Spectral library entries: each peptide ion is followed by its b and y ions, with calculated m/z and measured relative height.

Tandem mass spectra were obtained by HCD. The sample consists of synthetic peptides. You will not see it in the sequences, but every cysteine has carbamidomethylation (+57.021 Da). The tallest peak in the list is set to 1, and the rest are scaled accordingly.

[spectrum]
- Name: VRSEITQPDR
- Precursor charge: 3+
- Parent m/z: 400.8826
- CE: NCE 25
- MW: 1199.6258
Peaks
175.119 <0.17> y1
194.103 <0.16> y3++
236.629 <0.02> b4++
256.177 <0.01> b2
290.146 <0.04> y2
308.656 <0.02> y5++
343.209 <0.05> b3
343.695 <0.12> b6++
387.199 <1.00> y3
472.251 <0.41> b4
515.257 <0.16> y4
585.336 <0.39> b5
616.305 <0.10> y5
686.383 <0.12> b6
814.442 <0.05> b7

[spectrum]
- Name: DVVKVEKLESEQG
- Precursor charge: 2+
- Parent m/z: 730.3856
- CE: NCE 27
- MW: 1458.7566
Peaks
204.098 <0.67> y2
215.103 <1.00> b2
314.171 <0.44> b3
420.173 <0.22> y4
442.266 <0.11> b4
541.334 <0.44> b5
573.804 <0.44> y10++
623.338 <0.44> y11++
628.840 <0.22> b11++
670.377 <0.44> b6
692.870 <0.56> b12++
790.394 <0.33> y7
911.556 <0.22> b8
919.437 <0.56> y8
1018.505 <0.56> y9
1040.599 <0.22> b9
1146.600 <0.44> y10
1256.673 <0.33> b11

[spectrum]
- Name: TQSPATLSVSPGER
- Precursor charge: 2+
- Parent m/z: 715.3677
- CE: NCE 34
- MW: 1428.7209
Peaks
175.119 <0.15> y1
230.114 <1.00> b2
317.146 <0.37> b3
361.183 <0.02> y3
458.236 <0.34> y4
485.235 <0.04> b5
545.268 <0.46> y5
557.299 <0.16> y11++
586.283 <0.02> b6
600.815 <0.03> y12++
644.336 <0.26> y6
699.367 <0.01> b7
731.368 <0.82> y7
844.452 <0.41> y8
945.500 <0.44> y9
1016.537 <0.22> y10
1113.590 <0.88> y11
1200.622 <0.64> y12

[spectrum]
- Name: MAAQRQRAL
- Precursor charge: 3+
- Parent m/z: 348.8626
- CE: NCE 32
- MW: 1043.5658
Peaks
132.102 <0.05> y1
203.085 <0.01> b2
203.139 <0.04> y2
322.204 <0.01> y5++
359.240 <0.04> y3
386.233 <0.04> y6++
421.751 <0.33> y7++
457.270 <1.00> y8++
487.299 <0.12> y4

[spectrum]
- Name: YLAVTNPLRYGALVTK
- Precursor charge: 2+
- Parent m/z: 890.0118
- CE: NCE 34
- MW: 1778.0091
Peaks
147.113 <0.48> y1
248.160 <0.74> y2
277.155 <1.00> b2
347.229 <0.19> y3
348.192 <0.83> b3
447.260 <0.04> b4
460.313 <0.05> y4
559.340 <0.06> y10++
624.840 <0.08> b11++
660.359 <0.12> b12++
666.885 <0.05> y12++
716.420 <0.06> y13++
751.435 <0.05> y7
751.938 <0.15> y14++
808.480 <0.04> y15++
907.536 <0.07> y8
1028.589 <0.08> b9
1117.673 <0.49> y10
1231.716 <0.24> y11
1248.674 <0.07> b11
1319.711 <0.21> b12
1332.763 <0.51> y12
1431.832 <0.14> y13
1432.795 <0.34> b13
1502.869 <0.25> y14
1531.863 <0.17> b14
1632.911 <0.04> b15